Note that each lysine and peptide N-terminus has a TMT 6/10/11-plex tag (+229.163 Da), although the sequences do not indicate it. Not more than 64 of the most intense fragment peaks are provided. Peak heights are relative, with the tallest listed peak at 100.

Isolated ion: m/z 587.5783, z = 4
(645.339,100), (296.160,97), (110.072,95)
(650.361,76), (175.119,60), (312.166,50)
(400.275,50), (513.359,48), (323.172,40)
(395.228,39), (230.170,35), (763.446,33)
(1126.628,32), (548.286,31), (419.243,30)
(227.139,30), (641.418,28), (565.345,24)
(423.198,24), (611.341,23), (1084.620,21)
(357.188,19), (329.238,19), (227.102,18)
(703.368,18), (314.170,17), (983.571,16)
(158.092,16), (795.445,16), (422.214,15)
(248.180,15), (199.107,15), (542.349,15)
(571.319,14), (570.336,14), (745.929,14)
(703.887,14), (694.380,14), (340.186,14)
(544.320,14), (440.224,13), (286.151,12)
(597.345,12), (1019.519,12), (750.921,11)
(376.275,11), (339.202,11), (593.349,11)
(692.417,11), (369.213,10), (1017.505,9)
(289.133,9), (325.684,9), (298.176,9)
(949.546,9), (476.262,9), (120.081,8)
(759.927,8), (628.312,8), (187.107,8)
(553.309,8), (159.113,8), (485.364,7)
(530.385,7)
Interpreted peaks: 110.072: imm. H; 158.092: y1-NH3; 175.119: y1; 199.107: int PE-CO; 227.102: int PE; 230.170: cleaved tag; 289.133: y2-NH3; 298.176: int PSL; 314.170: y5-H2O++; 323.172: y5++; 329.238: b1; 340.186: int IPE; 369.213: int PSLA; 400.275: b2; 419.243: y3; 423.198: int THPS; 485.364: a3; 513.359: b3; 548.286: y4; 611.341: b9++; 628.312: y5-NH3; 641.418: b4; 645.339: y5; 694.380: b11-H2O++; 750.921: b12-H2O++; 759.927: b12++; 795.445: b13++; 983.571: b7; 1084.620: b8; 1126.628: y10
Potential peptides: {"VAIQLNDTHPSLAIPELMR": "99%"}
Modified residues: only the fixed ones; Formula: C101[13C]4H176N27[15N]O30S; Precursor mass error: -3.9 ppm; Matched intensity: 55%; Bond coverage: 13 of 18; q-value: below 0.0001; Neutral mass: 2346.284 Da

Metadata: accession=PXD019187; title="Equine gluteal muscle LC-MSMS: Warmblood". Derived from Equus caballus. Sample details: strain: Warmblood; material: gluteus medius muscle; mixed groups: myofibrillar myopathy and control horses in one TMT10 set; extract: RIPA buffer protein extract, tryptic peptides. Proteins were digested with trypsin. The mass spectrometer was Q Exactive HF.